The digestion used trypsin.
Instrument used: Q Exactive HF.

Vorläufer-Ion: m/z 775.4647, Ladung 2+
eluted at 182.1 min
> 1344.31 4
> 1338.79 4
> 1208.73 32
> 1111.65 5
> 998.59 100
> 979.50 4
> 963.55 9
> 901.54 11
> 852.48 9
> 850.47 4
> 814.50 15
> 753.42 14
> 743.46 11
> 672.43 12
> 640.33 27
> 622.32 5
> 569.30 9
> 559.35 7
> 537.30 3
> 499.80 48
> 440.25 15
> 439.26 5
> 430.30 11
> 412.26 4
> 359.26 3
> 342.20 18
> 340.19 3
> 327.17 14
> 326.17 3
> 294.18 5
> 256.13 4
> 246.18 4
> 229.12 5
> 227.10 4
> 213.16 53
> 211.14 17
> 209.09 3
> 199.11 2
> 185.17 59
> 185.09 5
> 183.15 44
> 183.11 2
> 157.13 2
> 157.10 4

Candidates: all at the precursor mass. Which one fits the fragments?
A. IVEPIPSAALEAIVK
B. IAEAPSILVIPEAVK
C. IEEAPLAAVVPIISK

Candidate A.

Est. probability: 99%
Peak identities: 157.10 = PS-CO internal | 183.15 = PI-CO internal | 185.09 = PS internal | 185.17 = a2 | 199.11 = EP-CO internal | 209.09 = EP-H2O internal | 211.14 = PI internal | 213.16 = b2 | 227.10 = EP internal | 229.12 = VE internal | 246.18 = y2 | 256.13 = PSA internal | 326.17 = VEP internal | 327.17 = PSAA internal | 340.19 = EPI internal | 342.20 = b3 | 359.26 = y3 | 430.30 = y4 | 439.26 = b4 | 440.25 = PSAAL internal | 499.80 = y10(2+) | 537.30 = PIPSAA internal | 569.30 = PSAALE internal | 672.43 = y6 | 743.46 = y7 | 814.50 = y8 | 901.54 = y9 | 998.59 = y10 | 1208.73 = y12